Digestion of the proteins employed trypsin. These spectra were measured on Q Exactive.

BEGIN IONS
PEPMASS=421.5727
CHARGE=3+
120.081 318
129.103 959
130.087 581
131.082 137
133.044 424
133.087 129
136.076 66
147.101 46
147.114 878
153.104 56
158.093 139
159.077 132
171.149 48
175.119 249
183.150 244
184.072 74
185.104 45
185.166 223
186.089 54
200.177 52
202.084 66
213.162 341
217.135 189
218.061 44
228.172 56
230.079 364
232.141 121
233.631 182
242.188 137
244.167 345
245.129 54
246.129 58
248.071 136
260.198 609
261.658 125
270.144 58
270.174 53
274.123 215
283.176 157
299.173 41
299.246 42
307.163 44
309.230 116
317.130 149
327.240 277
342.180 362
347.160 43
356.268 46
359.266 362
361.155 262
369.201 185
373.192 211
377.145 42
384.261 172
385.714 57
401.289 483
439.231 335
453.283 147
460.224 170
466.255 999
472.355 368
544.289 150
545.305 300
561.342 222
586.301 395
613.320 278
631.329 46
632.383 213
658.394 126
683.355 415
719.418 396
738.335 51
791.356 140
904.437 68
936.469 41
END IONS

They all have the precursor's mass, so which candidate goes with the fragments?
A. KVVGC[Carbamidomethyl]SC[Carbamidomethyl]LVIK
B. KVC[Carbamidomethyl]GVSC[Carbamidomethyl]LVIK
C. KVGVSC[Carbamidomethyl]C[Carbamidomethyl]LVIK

Result: A, KVVGC[Carbamidomethyl]SC[Carbamidomethyl]LVIK. Count of matched b and y ions: 14 for A, 11 for B and 10 for C.

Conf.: near certain, 99%
What each peak is:
147.11	y1
260.20	y2
359.27	y3
472.36	y4
632.38	y5
719.42	y6
936.47	y8
228.17	b2
327.24	b3
384.26	b4
544.29	b5
631.33	b6
791.36	b7
904.44	b8
129.10	y1-H2O
130.09	y1-NH3
242.19	y2-H2O
460.22	y8-NH3²⁺
309.23	b3-H2O
613.32	b6-H2O
307.16	b6-H2O²⁺
200.18	a2
299.25	a3
356.27	a4
317.13	internal-VGC[Carbamidomethyl]
361.16	internal-SC[Carbamidomethyl]L
373.19	internal-C[Carbamidomethyl]LV
133.04	imm. C(cam)